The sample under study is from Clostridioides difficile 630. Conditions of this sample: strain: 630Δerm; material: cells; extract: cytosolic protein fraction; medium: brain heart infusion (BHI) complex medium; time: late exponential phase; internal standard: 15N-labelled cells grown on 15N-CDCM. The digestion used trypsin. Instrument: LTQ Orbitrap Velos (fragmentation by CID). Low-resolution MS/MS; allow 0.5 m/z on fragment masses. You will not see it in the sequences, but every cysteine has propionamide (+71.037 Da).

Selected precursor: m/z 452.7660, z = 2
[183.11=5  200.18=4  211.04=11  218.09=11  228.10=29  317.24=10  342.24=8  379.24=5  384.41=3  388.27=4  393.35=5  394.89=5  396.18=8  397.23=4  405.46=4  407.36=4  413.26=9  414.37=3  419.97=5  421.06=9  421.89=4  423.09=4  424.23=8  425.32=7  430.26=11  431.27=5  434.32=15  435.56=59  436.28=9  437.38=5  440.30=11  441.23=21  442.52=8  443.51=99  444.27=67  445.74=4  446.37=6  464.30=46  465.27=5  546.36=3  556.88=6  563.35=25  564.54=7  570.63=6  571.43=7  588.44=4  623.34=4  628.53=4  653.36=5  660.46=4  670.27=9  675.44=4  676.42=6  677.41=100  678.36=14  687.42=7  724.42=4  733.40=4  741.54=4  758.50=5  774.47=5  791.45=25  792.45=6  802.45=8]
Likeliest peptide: LNNVFVAK (very likely)
Mods: none
Monoisotopic mass: 903.5178 Da
Mass error: -0.4 ppm
Share of listed intensity explained: 58%
Order not shown by the fragments: none
Peaks accounted for: 211.04 b2-NH3; 218.09 y2; 228.10 b2; 317.24 y3; 342.24 b3; 413.26 a4; 424.23 b4-NH3; 441.23 b4; 443.51 precursor-H2O++; 464.30 y4; 465.27 y4 isotope; 546.36 y5-NH3; 563.35 y5; 564.54 y5 isotope; 588.44 b5; 660.46 y6-NH3; 670.27 b6-NH3; 677.41 y6; 678.36 y6 isotope; 687.42 b6; 758.50 b7; 774.47 y7-NH3; 791.45 y7; 792.45 y7 isotope